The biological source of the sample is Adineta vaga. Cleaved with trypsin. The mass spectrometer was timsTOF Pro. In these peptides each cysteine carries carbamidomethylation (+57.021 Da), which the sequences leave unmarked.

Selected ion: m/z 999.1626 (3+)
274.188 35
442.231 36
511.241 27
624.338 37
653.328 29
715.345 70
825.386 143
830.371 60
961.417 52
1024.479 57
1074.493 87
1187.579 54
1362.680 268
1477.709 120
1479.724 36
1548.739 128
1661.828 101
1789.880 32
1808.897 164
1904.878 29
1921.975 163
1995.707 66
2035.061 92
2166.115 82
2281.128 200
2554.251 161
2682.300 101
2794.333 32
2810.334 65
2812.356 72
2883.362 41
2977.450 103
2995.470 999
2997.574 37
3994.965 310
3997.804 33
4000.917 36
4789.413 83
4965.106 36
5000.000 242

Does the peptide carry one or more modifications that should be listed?
None.

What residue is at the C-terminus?
Arginine, symbol R.

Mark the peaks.
274.188: y2, 825.386: y7, 1024.479: y9, 1362.680: y12, 1477.709: y13, 1548.739: y14, 1661.828: y15, 1808.897: y16, 1921.975: y17, 2035.061: y18, 2166.115: y19, 2281.128: y20, 2554.251: y22, 2682.300: y23, 442.231: b4, 715.345: b6, 830.371: b7, 961.417: b8, 1074.493: b9, 1187.579: b10, 2794.333: y24-NH3, 2995.470: prec

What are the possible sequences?
IAEQCIDMLIFLADPLQAQPHDSDVR 99%

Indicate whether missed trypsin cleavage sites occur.
No missed sites.

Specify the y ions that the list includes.
y2, y7, y9, y12, y13, y14, y15, y16, y17, y18, y19, y20, y22 and y23.